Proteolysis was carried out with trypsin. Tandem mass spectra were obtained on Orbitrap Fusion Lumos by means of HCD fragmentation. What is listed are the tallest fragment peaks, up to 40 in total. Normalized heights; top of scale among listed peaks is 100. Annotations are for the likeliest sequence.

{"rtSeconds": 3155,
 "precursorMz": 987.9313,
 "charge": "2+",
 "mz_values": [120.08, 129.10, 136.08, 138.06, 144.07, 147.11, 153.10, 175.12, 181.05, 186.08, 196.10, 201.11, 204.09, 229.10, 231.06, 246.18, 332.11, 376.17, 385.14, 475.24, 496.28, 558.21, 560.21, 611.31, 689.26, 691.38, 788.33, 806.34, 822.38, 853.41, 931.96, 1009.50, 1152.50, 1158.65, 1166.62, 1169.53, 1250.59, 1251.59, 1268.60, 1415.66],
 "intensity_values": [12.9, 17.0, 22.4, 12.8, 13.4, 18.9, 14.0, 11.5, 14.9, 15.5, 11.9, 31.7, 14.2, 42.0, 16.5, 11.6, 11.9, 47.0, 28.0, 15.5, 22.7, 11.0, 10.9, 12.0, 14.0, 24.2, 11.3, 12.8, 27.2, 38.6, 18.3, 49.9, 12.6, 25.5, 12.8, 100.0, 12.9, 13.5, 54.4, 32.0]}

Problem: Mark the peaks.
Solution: y(1)+ +K (147.11); y(2)+ +V (246.18); y(4)+ +SY (496.28); y(5)+ +D (611.31); y(7)+ +NQ (853.41); y(9)+ +GV (1009.50); y(10)+ +C[+57.0215] (1169.53); y(11)+ +V (1268.60); y(12)+ +F (1415.66); y(14)++ +PM (822.38); b(2)+ +DD (231.06); b(3)+ +T (332.11); b(5)+ +PM (560.21); b(7)+ +FV (806.34); y(1)-H2O+ (129.10); y(10)-NH3+ (1152.50); y(11)-H2O+ (1250.59); b(6)-H2O+ (689.26); b(7)-H2O+ (788.33); internal-PM-CO (201.11); internal-PM (229.10); internal-PMF (376.17); internal-PMFV (475.24); F immonium (120.08); Y immonium (136.08); y(11)-H2O+ iso1 (1251.59)

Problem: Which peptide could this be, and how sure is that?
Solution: DDTPMFVC[+57.0215]GVNQDSYVK
Est. probability: 0.99

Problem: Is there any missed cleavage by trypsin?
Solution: No site was missed.

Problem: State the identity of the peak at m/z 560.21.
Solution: For m/z 560.21, the assignment is b(5)+: the first 5 residues (DDTPM), charge 1+.

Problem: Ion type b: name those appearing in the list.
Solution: b2, b3, b5 and b7.